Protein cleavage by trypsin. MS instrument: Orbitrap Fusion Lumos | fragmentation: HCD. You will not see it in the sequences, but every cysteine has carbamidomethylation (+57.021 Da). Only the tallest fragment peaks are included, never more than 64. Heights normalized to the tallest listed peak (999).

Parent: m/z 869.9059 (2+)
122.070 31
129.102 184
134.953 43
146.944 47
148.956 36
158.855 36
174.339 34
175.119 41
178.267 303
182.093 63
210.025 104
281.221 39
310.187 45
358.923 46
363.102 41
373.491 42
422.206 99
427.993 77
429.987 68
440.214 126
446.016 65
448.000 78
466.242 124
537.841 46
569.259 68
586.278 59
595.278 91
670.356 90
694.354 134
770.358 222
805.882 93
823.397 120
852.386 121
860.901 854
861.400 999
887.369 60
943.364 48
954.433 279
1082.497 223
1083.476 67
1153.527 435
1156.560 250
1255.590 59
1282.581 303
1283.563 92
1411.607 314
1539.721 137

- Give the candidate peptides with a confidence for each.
  QAKEEAQMEVEQYR
Assignment confidence: 99%
Lower-ranked matches: none in contention

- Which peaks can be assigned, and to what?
  - y1, 175.119
- b2-H2O, 182.093
- b3-H2O, 310.187
- b4-NH3, 440.214
- y3, 466.242
- b5-NH3, 569.259
- b5, 586.278
- y4, 595.278
- y5, 694.354
- y12(2+), 770.358
- y13(2+), 805.882
- y6, 823.397
- p-H2O(2+), 860.901
- p-NH3(2+), 861.400
- y7, 954.433
- y8, 1082.497
- y9, 1153.527
- y10, 1282.581
- y11, 1411.607
- y12, 1539.721

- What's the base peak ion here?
  At m/z 861.400: p-NH3(2+), corresponding to the whole peptide after loss of ammonia.

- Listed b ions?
  b5.

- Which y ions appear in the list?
  y1, y3, y4, y5, y6, y7, y8, y9, y10, y11, y12 and y13.